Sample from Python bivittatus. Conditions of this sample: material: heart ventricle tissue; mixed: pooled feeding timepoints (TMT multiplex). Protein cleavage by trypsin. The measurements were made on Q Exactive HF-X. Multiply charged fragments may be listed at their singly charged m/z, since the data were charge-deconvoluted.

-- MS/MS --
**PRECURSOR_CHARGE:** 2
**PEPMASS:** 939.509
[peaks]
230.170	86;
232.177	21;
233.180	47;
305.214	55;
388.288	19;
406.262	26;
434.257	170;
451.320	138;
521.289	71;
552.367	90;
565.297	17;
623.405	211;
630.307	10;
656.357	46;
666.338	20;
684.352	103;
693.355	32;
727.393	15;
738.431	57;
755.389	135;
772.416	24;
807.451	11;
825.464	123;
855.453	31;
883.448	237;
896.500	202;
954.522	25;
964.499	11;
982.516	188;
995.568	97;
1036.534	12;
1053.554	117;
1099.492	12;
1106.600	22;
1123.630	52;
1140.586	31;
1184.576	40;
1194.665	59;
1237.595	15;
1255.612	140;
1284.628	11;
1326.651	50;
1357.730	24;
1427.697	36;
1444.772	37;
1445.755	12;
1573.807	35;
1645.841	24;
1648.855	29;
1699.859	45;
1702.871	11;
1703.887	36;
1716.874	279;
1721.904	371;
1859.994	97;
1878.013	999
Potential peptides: {"(+304.21)-ESYAQVASDATK(+304.21)": "99%"}
PTMs: a TMTpro tag on the N-terminus and a TMTpro tag on K12
Cleavages seen: 11 of 11
Organism: Python bivittatus
Neutral mass: 1877.003 Da
Peaks accounted for:
1878.013 p+
883.448 b5+
623.405 y3+
896.500 y6+
982.516 b6+
434.257 b1+
1255.612 b9+
451.320 y1+
755.389 b4+
825.464 y5+
1053.554 b7+
684.352 b3+
995.568 y7+
552.367 y2+
521.289 b2+
1194.665 y9+
738.431 y4+
305.214 whole tag
1123.630 y8+
1326.651 b10+
656.357 a3+
1444.772 y11+
1427.697 b11+
1140.586 b8+
855.453 a5+
406.262 a1+
954.522 a6+
1357.730 y10+
1106.600 y8-NH3+
666.338 b3-H2O+
1237.595 b9-H2O+
727.393 a4+
1036.534 b7-NH3+
964.499 b6-H2O+
807.451 y5-H2O+